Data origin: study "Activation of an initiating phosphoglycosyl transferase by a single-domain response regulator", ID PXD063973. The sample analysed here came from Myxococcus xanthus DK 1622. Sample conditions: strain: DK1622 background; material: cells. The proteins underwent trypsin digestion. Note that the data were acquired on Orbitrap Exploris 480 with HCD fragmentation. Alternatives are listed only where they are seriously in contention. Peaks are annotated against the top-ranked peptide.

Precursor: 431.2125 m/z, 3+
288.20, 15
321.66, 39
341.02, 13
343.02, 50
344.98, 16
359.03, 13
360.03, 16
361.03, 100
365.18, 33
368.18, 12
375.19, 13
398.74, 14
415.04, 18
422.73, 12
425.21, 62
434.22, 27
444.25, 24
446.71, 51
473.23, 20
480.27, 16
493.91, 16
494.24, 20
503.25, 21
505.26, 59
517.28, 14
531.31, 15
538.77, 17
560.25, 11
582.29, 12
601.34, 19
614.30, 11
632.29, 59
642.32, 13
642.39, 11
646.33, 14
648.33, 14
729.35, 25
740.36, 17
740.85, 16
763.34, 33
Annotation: 321.66 y5++ | 365.18 y6++ | 425.21 precursor-H2O+++ | 434.22 y3 | 446.71 y7++ | 494.24 y8-H2O++ | 503.25 y8++ | 505.26 y4 | 538.77 y9++ | 582.29 y10++ | 642.32 y5 | 729.35 y6
Candidate: QSALYSHAVC[Carbamidomethyl]R
P(correct): 99%
Runners-up: n/a
Error: +1.4 ppm
Intensity explained: 39%
Source protein: HEAT repeat domain-containing protein (MXAN_7309, Q1CW01)
Neutral mass: 1290.616 Da